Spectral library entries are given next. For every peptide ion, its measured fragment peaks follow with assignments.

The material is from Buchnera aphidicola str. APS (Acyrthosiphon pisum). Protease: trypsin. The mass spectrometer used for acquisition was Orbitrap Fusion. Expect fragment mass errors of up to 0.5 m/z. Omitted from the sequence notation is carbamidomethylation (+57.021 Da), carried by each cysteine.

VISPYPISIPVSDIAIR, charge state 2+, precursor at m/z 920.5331
120.14 (23) 129.19 (14)
136.06 (26)(Y immonium) 137.11 (10)
154.97 (12) 157.03 (10)
159.09 (10) 173.18 (10)
175.20 (23)(y(1)) 183.07 (10)
185.21 (21)(a(2)) 201.17 (13)
203.03 (13) 211.09 (12)
227.13 (10) 229.22 (10)
233.15 (27) 260.18 (27)
261.19 (16) 268.23 (13)
280.21 (13) 298.21 (14)
300.16 (10)(b(3)) 301.14 (10)
311.29 (14) 331.16 (15)
345.34 (16) 358.29 (11)
371.18 (11) 373.12 (15)
399.31 (10) 416.16 (13)
431.21 (10) 466.11 (12)
471.35 (19) 472.35 (16)(y(4))
492.10 (12) 503.74 (11)
512.27 (12) 564.73 (16)
569.38 (10)(y(5)-H2O) 594.19 (12)
598.64 (10) 640.74 (19)
698.40 (18) 770.71 (20)
771.55 (11) 854.56 (11)
857.68 (11)(b(8)) 870.49 (100)(y(8))
871.44 (22)(y(8) M+1) 983.62 (16)(y(9))
984.55 (10)(y(9) M+1) 1070.70 (26)(y(10))
1127.75 (21) 1128.70 (16)
1129.69 (11) 1147.71 (15)
1183.68 (14)(y(11)) 1280.95 (48)(y(12))
1281.89 (13)(y(12) M+1) 1394.92 (15)
1395.90 (21) 1396.84 (13)
Confidence: 99%

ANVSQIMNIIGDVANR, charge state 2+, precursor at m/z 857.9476
186.10 (50)(b(2)) 285.17 (30)(b(3))
459.40 (33)(y(4)) 631.43 (46)(y(6))
742.31 (34) 744.53 (72)(y(7))
745.39 (30)(y(7) M+1) 752.74 (38)
775.72 (36) 789.80 (33)
801.16 (39) 825.55 (34)
840.35 (29) 844.17 (34)
862.61 (34) 888.26 (34)
909.02 (44) 923.44 (55)
926.07 (30) 929.59 (49)
933.12 (32) 948.67 (35)
950.03 (30) 962.40 (32)
964.87 (41) 968.79 (33)
971.69 (36)(y(9)) 972.78 (40)
989.18 (95) 990.19 (61)
997.93 (46) 1011.52 (34)
1016.13 (31) 1026.24 (43)
1052.89 (32) 1076.05 (37)
1077.09 (40) 1078.28 (29)
1082.56 (40) 1083.88 (30)
1091.03 (30) 1094.29 (35)
1102.83 (100)(y(10)) 1103.72 (43)(y(10) M+1)
1105.68 (34) 1107.62 (43)
1115.30 (35) 1116.23 (36)
1121.94 (34) 1122.82 (38)
1130.11 (54) 1172.42 (33)
1193.15 (35) 1199.58 (32)
1215.71 (46)(y(11)) 1216.89 (30)(y(11) M+1)
1223.91 (32) 1231.52 (32)
1236.10 (35) 1238.23 (58)
1239.42 (89) 1250.23 (37)
1255.16 (31) 1268.52 (31)
Confidence: 99%

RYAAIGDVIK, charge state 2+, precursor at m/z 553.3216
120.13 (7) 129.07 (21)(a(1) or y(1)-H2O)
130.06 (18) 136.14 (6)(Y immonium)
143.15 (9) 147.16 (24)(y(1))
155.13 (4) 157.14 (7)
159.06 (16) 173.16 (7)
175.09 (8) 181.16 (4)
185.14 (4) 187.09 (6)
199.24 (7) 201.16 (10)
204.25 (4) 213.16 (4)
214.68 (5) 225.15 (4)
226.26 (5) 235.07 (4)
242.12 (5) 260.17 (15)(y(2))
288.24 (6) 306.18 (4)
317.21 (4) 339.43 (4)
357.10 (4) 359.11 (11)(y(3))
361.93 (4) 374.36 (4)
385.21 (7) 405.16 (4)
414.35 (5) 443.28 (4)
460.53 (3) 461.44 (4)
462.28 (6)(b(4)) 466.15 (4)
531.43 (5)(y(5)) 544.87 (5)
547.28 (6) 574.48 (4)
575.43 (3) 601.23 (4)
609.45 (3) 619.33 (3)
629.36 (4) 632.44 (5)(b(6))
636.19 (10) 675.54 (4)
680.50 (4) 687.45 (6)
730.50 (10)(b(7)-NH3) 747.42 (100)(b(7))
748.45 (20)(b(7) M+1) 809.44 (8)
846.49 (41)(b(8)) 847.52 (9)(b(8) M+1)
931.60 (15)(y(9)-H2O or a(9)) 932.67 (3)
959.52 (17)(b(9)) 960.53 (5)(b(9) M+1)
Confidence: 99%

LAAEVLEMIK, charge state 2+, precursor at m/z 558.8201
120.20 (10) 129.10 (12)(y(1)-H2O)
130.05 (12) 143.09 (11)
147.14 (22)(y(1)) 157.08 (86)(a(2))
171.09 (21) 173.18 (16)
175.04 (8) 183.15 (10)
185.11 (89)(b(2)) 199.13 (14)
200.13 (16) 201.12 (28)
211.19 (10) 213.20 (6)
215.13 (10) 229.17 (10)
239.09 (6) 243.20 (14)(y(2)-NH3)
256.23 (18)(b(3)) 260.15 (16)(y(2))
261.06 (9) 272.19 (13)
285.32 (8) 300.19 (12)
314.23 (11) 342.26 (11)
371.35 (6) 374.12 (15)
383.66 (7) 385.22 (10)(b(4))
391.24 (23)(y(3)) 413.37 (15)
453.22 (8) 471.14 (7)
473.36 (8) 491.49 (8)
502.34 (6) 506.37 (13)
514.24 (11) 520.36 (31)(y(4))
540.46 (7) 542.25 (12)
606.51 (6) 613.35 (7)
633.47 (52)(y(5)) 634.40 (15)(y(5) M+1)
645.29 (8) 662.86 (7)
673.45 (14) 694.79 (7)
732.49 (40)(y(6)) 733.37 (7)(y(6) M+1)
747.80 (14) 779.97 (10)
843.54 (8)(y(7)-H2O) 861.56 (29)(y(7))
862.54 (9)(y(7) M+1) 918.60 (12)
932.60 (100)(y(8)) 933.55 (26)(y(8) M+1)
1003.62 (42)(y(9)) 1004.71 (12)(y(9) M+1)
Confidence: 99%